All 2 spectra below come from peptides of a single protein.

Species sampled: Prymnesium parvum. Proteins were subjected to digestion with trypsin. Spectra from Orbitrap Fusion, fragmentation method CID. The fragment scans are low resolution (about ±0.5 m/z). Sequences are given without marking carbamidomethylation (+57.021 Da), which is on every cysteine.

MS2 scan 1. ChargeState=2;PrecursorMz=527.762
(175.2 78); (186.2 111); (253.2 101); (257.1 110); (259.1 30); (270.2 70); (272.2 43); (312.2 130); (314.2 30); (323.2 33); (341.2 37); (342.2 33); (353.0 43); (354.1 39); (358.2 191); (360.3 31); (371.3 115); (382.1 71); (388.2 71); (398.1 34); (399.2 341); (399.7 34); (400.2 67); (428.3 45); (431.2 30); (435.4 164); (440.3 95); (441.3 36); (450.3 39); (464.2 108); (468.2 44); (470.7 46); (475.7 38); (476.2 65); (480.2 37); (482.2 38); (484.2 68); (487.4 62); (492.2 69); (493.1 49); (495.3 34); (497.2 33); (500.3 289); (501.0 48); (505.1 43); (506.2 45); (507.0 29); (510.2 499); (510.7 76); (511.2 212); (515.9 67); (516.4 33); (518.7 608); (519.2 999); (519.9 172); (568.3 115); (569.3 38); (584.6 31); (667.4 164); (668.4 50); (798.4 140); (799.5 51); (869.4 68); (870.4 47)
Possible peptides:
1) NAAMVQQHR: 99%
Fragment ions: [(175.2, "y1+"), (186.2, "b2+"), (257.1, "b3+"), (312.2, "y2+"), (388.2, "b4+"), (435.4, "y7++"), (440.3, "y3+"), (441.3, "y3+ isotope"), (487.4, "b5+"), (519.2, "p-H2O++"), (568.3, "y4+"), (569.3, "y4+ isotope"), (667.4, "y5+"), (668.4, "y5+ isotope"), (798.4, "y6+"), (799.5, "y6+ isotope"), (869.4, "y7+"), (870.4, "y7+ isotope")]

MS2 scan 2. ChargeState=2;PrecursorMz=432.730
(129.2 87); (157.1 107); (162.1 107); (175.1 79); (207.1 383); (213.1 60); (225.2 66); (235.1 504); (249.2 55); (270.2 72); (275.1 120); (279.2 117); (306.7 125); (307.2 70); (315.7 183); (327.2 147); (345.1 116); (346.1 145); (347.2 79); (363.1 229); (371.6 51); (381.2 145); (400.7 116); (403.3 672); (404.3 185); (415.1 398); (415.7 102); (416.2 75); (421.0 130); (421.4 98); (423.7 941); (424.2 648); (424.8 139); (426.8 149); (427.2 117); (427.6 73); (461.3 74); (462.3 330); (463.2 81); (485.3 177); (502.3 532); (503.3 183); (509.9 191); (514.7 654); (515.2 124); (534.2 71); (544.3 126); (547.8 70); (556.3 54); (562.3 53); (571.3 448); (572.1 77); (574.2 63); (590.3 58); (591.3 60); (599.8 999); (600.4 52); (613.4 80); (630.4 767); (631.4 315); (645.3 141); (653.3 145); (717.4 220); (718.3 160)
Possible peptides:
1) FSQVGAGAK: 99%
Fragment ions: [(129.2, "y1-H2O+"), (207.1, "a2+"), (235.1, "b2+"), (275.1, "y3+"), (315.7, "y7++"), (345.1, "b3-H2O+"), (346.1, "b3-NH3+ or y4+"), (363.1, "b3+"), (403.3, "y5+"), (404.3, "y5+ isotope"), (423.7, "p-H2O++"), (462.3, "b4+"), (463.2, "b4+ isotope"), (485.3, "y6-NH3+"), (502.3, "y6+"), (503.3, "y6+ isotope"), (590.3, "b6+"), (613.4, "y7-NH3+"), (630.4, "y7+"), (631.4, "y7+ isotope"), (717.4, "y8+")]

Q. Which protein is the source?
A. Uncharacterized protein (AB1Y20_020754, A0AB34JY42).